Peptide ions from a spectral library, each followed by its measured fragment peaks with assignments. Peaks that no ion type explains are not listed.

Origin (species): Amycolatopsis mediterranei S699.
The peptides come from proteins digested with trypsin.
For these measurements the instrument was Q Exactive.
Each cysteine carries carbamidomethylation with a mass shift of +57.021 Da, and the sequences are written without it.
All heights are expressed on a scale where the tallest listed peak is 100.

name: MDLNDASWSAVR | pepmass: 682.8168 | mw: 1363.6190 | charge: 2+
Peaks
104.053|35 [immonium M]  143.117|6 [int. AV-CO]  171.113|5 [int. AV]  175.119|34 [y1]  201.123|14 [int. DL-CO]  219.080|20 [a2]  228.135|14 [int. LN]  229.118|6 [int. DL]  230.077|4 [int. ND]  247.074|90 [b2]
274.188|23 [y2]  301.113|5 [int. NDA]  343.159|20 [int. DLN]  345.223|13 [y3]  360.157|17 [b3]  432.255|39 [y4]  572.202|6 [b5-NH3]  589.226|5 [b5]  618.335|45 [y5]  705.368|88 [y6]
776.402|92 [y7]  891.431|74 [y8]  988.441|7 [y9-NH3]  1005.474|100 [y9]  1118.549|28 [y10]  1233.581|28 [y11]
Match confidence: 0.99